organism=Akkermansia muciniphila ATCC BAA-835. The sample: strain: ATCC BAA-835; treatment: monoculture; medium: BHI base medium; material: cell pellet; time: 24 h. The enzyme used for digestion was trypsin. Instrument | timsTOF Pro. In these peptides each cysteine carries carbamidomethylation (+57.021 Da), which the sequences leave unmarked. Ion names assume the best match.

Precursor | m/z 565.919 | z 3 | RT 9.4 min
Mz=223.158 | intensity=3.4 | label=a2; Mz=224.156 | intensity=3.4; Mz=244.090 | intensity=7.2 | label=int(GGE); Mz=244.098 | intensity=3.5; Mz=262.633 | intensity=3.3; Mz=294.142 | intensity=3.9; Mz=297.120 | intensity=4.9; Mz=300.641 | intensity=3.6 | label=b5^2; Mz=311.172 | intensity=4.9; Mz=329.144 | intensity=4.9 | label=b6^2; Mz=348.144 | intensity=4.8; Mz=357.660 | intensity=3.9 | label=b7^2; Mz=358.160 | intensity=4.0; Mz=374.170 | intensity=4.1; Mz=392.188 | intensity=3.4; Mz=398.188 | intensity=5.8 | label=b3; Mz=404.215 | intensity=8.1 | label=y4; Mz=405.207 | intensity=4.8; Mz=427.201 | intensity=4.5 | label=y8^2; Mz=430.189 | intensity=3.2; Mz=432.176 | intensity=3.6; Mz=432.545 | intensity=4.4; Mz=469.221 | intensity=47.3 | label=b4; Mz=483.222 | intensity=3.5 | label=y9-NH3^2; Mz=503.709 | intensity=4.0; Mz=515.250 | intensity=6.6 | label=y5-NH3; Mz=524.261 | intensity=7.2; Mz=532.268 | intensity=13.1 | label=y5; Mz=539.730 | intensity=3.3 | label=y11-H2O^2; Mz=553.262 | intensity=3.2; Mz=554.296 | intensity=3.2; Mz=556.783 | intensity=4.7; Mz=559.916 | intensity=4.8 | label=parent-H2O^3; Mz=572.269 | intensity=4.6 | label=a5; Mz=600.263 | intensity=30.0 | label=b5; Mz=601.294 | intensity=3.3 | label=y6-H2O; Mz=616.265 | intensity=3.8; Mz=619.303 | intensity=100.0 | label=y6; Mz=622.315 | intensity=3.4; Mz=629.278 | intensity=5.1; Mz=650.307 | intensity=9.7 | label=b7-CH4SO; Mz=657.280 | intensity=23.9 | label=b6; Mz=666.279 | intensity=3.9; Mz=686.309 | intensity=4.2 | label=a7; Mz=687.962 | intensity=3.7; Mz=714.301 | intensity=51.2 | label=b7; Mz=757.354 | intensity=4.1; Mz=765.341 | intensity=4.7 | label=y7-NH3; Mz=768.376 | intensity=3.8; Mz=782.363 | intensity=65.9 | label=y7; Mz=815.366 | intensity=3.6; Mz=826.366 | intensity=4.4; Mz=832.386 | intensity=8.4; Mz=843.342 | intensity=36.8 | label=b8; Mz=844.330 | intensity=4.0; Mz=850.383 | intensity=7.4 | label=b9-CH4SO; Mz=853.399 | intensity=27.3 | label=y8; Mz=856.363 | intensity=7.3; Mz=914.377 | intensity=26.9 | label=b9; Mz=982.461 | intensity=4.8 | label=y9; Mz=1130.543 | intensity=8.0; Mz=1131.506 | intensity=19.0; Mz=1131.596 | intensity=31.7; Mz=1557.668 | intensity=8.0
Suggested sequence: HIM(+15.99)AMGGEAYSQEGAK
Conf.: 0.99
Mods: oxidation on M3; Chemical formula: C70H110N20O25S2; Calculated monoisotopic mass: 1694.7392 Da; Intensity explained: 72%; Backbone bonds with an ion: 10 of 15; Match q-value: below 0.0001; From protein: NADH dehydrogenase (Quinone) (Amuc_1612, B2ULY8); Protein positions: 232-247; Protein's organism: Akkermansia muciniphila; Observed mass: 1694.735 Da; Order not fixed by the main ion series: H1-M3, E13-K16